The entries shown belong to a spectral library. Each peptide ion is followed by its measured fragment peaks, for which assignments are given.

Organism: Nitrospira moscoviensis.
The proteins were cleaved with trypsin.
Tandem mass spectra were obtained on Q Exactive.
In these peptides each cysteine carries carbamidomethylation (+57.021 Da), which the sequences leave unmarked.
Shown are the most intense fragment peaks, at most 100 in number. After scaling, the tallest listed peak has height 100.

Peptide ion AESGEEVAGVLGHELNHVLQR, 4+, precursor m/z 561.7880
155.081: 48
157.133: 18
159.076: 19
169.096: 14
173.091: 83 a2+
175.118: 59 y1+
177.111: 35
183.148: 35
187.070: 18
191.090: 24
201.086: 60 b2+
201.123: 15
209.055: 22
211.145: 19
212.102: 22
222.005: 16
228.134: 24 internal VAG
230.498: 17
235.118: 34
259.092: 23
265.138: 30
274.103: 17 internal ESG
284.122: 31
303.176: 27 y2+
347.228: 16
369.680: 18
403.145: 22 internal ESGE
415.221: 18
416.262: 23 y3+
418.262: 17
455.241: 30
470.207: 27
470.359: 18
498.237: 28
501.017: 20
529.273: 100
573.312: 27 y9++
601.824: 25 y10++
609.316: 30
611.325: 21
658.364: 48 y11++
699.382: 45 y12-NH3++
736.421: 28 y13++
738.357: 58
771.923: 49 y14++
879.509: 45 y7+
924.868: 21
1008.561: 33 y8+
1009.550: 23
Confidence in the match: 0.99

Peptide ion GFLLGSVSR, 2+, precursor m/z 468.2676
70.066: 21
72.081: 16 V immonium
72.314: 11
72.319: 5
72.549: 6
72.552: 7
84.081: 3
84.352: 3
86.097: 100 L/I immonium
92.847: 3
92.915: 3
99.044: 5
100.091: 3
110.071: 7
117.502: 3
117.597: 3
120.080: 21 F immonium
120.244: 3
129.102: 3
146.448: 3
153.598: 4
157.108: 3 y1-H2O+
158.091: 3 y1-NH3+
171.148: 5
175.118: 15 y1+
177.101: 54 a2+
193.452: 3
199.180: 16 internal LL-CO
205.096: 47 b2+
209.066: 4
226.117: 6
227.174: 4 internal LL
245.123: 5 y2-NH3+
271.502: 3
273.158: 6
318.180: 19 b3+
338.841: 4
369.238: 15
448.249: 5 y4+
470.359: 3
505.269: 70 y5+
618.354: 50 y6+
731.433: 13 y7+
836.199: 4
Confidence in the match: 0.99